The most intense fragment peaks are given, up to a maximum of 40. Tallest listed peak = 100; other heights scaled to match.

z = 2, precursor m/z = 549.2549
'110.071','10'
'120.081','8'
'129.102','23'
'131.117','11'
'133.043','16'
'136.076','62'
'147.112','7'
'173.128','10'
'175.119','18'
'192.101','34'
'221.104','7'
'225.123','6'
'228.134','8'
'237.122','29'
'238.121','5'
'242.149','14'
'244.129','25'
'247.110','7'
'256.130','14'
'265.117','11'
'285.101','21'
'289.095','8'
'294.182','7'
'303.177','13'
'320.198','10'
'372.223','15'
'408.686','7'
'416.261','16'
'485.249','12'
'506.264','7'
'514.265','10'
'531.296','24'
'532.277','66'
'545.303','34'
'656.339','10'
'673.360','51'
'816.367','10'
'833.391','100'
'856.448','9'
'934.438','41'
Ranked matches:
1. YTC(cam)QELQR - 99%
Chemical formula: C45H72N14O16S; Mass error: -1.7 ppm; Matched intensity: 56%; Cleavages seen: 7 of 7; Residues the ladder does not order: none
Marked peaks:
'110.071','10' <unassigned>
'120.081','8' <unassigned>
'129.102','23' <unassigned>
'131.117','11' <unassigned>
'133.043','16' <imm. C(cam)>
'136.076','62' <imm. Y>
'147.112','7' <unassigned>
'173.128','10' <unassigned>
'175.119','18' <y1>
'192.101','34' <unassigned>
'221.104','7' <unassigned>
'225.123','6' <unassigned>
'228.134','8' <unassigned>
'237.122','29' <a2>
'238.121','5' <unassigned>
'242.149','14' <LQ internal>
'244.129','25' <unassigned>
'247.110','7' <b2-H2O>
'256.130','14' <unassigned>
'265.117','11' <b2>
'285.101','21' <unassigned>
'289.095','8' <C(cam)Q internal>
'294.182','7' <unassigned>
'303.177','13' <y2>
'320.198','10' <unassigned>
'372.223','15' <unassigned>
'408.686','7' <y6-NH3++>
'416.261','16' <y3>
'485.249','12' <unassigned>
'506.264','7' <unassigned>
'514.265','10' <unassigned>
'531.296','24' <unassigned>
'532.277','66' <unassigned>
'545.303','34' <y4>
'656.339','10' <y5-NH3>
'673.360','51' <y5>
'816.367','10' <y6-NH3>
'833.391','100' <y6>
'856.448','9' <unassigned>
'934.438','41' <y7>

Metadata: The data also served to build spectral libraries for DIA and PRM assays of SARS-CoV-2 proteins. Digestion was done with trypsin. The instrument was Orbitrap Fusion Lumos.